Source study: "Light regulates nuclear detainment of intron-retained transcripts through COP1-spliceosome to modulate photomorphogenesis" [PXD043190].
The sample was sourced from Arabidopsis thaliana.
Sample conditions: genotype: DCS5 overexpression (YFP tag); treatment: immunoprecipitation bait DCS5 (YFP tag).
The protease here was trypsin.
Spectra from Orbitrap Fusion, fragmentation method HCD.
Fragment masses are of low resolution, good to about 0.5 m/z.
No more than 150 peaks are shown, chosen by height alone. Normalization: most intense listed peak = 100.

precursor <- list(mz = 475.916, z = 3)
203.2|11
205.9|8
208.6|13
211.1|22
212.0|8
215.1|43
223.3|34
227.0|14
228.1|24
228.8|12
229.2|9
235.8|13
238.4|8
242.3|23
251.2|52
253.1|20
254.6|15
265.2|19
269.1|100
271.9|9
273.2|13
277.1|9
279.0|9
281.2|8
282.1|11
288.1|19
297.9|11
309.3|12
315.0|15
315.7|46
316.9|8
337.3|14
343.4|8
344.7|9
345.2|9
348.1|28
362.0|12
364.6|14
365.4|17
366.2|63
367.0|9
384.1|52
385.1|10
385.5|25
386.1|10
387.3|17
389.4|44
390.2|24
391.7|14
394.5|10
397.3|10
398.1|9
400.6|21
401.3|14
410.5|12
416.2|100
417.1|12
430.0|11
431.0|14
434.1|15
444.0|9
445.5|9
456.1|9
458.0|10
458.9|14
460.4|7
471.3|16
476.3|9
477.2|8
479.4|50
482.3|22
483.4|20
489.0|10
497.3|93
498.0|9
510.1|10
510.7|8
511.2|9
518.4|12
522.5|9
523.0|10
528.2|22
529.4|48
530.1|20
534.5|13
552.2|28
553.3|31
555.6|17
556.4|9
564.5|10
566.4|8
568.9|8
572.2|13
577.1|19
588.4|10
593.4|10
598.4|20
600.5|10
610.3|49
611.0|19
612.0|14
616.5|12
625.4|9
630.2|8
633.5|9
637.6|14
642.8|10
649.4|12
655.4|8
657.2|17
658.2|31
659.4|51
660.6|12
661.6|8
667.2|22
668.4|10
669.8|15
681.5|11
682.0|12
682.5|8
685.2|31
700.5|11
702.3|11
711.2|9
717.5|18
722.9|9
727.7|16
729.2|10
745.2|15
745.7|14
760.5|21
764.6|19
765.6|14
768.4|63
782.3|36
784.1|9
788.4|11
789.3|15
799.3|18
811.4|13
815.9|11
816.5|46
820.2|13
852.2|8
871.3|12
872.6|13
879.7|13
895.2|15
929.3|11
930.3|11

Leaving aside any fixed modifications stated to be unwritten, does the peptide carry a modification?
No modification to report.

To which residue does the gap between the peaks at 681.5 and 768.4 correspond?
The step is 86.9; serine (S) has residue mass 87.0 and matches it.

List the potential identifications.
- GSRDIESALLDHL (99%)

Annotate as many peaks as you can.
y2-H2O 251.2; y2 269.1; y3 384.1; y3 isotope 385.1; b4 416.2; b4 isotope 417.1; y4 497.3; b5 529.4; y5 610.3; b6 658.2; y6 681.5; y12++ 685.2; y7 768.4; b8 816.5

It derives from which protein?
NADH dehydrogenase [ubiquinone] flavoprotein 2, mitochondrial (At4g02580, O22769), residues 139 to 151 (other genes whose proteins hold it: 2).

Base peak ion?
m/z 416.2 is assigned as b4, that is, the first 4 residues (GSRD), charge 1+.